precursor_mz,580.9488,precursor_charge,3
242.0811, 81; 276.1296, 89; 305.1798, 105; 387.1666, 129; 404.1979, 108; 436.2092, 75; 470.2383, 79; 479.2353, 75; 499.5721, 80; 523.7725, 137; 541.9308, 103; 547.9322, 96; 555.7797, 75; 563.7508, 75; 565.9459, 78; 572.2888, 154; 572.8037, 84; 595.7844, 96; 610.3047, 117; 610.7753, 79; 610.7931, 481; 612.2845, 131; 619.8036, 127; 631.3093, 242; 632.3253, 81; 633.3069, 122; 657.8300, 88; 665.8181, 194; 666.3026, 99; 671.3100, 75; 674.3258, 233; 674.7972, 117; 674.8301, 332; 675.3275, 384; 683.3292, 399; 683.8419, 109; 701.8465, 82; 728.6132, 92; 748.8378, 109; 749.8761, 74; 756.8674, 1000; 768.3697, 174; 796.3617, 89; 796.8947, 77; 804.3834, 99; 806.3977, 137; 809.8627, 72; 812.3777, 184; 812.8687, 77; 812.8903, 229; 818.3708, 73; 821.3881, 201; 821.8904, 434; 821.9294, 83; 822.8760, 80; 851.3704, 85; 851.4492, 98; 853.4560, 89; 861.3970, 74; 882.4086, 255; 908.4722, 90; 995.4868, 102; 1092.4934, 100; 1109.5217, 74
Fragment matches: 305.1798: y3+, 631.3093: y5+, 768.3697: y6+, 882.4086: y7+, 995.4868: y8+, 1109.5217: y9+, 683.3292: y11++, 756.8674: y12++, 821.3881: y13++, 555.7797: b9++, 1092.4934: y9-NH3+, 610.3047: y10-H2O++, 610.7931: y10-NH3++, 674.3258: y11-H2O++, 674.8301: y11-NH3++, 812.3777: y13-H2O++, 812.8687: y13-NH3++, 470.2383: internal-QNLN, 479.2353: internal-NLNH, 675.3275: y11-NH3++ M+1
ID: VEFQQNLNHYYTGK (99%)
Mods: none; Molecular formula: C79H113N21O24; Precursor mass error: -1.2 ppm; Matched intensity: 50%; Observed mass: 1739.825 Da; Order not shown by the fragments: T12-K14

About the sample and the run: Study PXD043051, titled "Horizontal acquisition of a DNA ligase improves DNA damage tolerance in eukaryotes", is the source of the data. The sample derives from Adineta vaga. Conditions of this sample: material: whole animal soluble protein extract. The proteins were cleaved with trypsin. Acquisition instrument: timsTOF Pro.